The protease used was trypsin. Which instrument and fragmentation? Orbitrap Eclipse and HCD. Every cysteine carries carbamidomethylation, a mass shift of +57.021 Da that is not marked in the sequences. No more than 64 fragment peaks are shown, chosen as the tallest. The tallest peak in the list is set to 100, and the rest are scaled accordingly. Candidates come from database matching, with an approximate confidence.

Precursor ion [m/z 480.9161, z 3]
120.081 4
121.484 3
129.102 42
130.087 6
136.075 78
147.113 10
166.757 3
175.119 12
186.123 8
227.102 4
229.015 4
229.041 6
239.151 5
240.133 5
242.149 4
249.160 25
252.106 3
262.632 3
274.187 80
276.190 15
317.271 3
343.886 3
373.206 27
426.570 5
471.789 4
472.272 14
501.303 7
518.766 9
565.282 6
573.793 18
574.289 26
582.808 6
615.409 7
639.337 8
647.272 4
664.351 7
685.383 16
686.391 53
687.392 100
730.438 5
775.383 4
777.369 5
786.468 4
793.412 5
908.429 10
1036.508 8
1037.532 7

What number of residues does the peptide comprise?
It has 11 residues.

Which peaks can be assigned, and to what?
imm(Y) 136.075, y1-H2O 129.102, y3 373.206, b9-H2O 2+ 574.289, a2 249.160, y9-H2O 2+ 573.793, y1 147.113, y7 908.429, y8 2+ 518.766, y10 2+ 639.337, y4 501.303, y9 2+ 582.808, y1-NH3 130.087, b6 777.369, y6 793.412, y4-H2O 2+ 242.149

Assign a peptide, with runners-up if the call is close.
YLQKDEYKPEK
Confidence in the match: confident

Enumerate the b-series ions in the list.
b6.

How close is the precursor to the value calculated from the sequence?
That is an error of -2.2 ppm, since the calculated m/z is 480.9172.

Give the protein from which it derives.
PH and SEC7 domain-containing protein 3 (PSD3, Q9NYI0), residues 825 to 835.

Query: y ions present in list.
y1, y3, y4, y6, y7, y8, y9 and y10.